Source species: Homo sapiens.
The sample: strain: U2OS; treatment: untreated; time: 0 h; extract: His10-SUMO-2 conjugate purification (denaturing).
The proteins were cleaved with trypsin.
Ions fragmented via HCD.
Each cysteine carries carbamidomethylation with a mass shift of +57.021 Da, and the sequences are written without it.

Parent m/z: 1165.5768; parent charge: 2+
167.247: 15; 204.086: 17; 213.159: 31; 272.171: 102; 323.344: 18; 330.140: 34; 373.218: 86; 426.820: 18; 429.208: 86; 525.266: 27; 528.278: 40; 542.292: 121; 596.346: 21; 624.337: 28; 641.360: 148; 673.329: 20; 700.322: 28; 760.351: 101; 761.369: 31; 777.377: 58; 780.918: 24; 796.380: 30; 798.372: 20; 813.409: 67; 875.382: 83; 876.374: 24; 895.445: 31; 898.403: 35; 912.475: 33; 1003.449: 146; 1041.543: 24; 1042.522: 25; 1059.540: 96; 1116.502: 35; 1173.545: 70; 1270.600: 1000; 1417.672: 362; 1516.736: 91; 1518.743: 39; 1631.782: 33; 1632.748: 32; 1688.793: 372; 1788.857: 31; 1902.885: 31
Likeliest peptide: IVSQNVGDVFPGIQDSGQDTPR isolated at M+1
Estimated probability: 0.90
Mods: none
Theoretical neutral mass: 2328.1346 Da
Matched intensity: 86%
Cleavages seen: 14 of 21
Observed mass: 2329.139 Da (M+1 peak)
Fragment annotation:
* 213.159 = b2
* 272.171 = y2
* 330.140 = internal-SQN
* 373.218 = y3
* 429.208 = internal-VSQN
* 525.266 = b5-NH3
* 542.292 = b5
* 624.337 = b6-NH3
* 641.360 = b6
* 673.329 = y6
* 760.351 = y7
* 796.380 = b8-NH3
* 813.409 = b8
* 875.382 = y8
* 895.445 = b9-NH3
* 912.475 = b9
* 1003.449 = y9
* 1041.543 = b10-H2O
* 1042.522 = b10-NH3
* 1059.540 = b10
* 1173.545 = y11
* 1270.600 = y12
* 1417.672 = y13
* 1516.736 = y14
* 1631.782 = y15
* 1688.793 = y16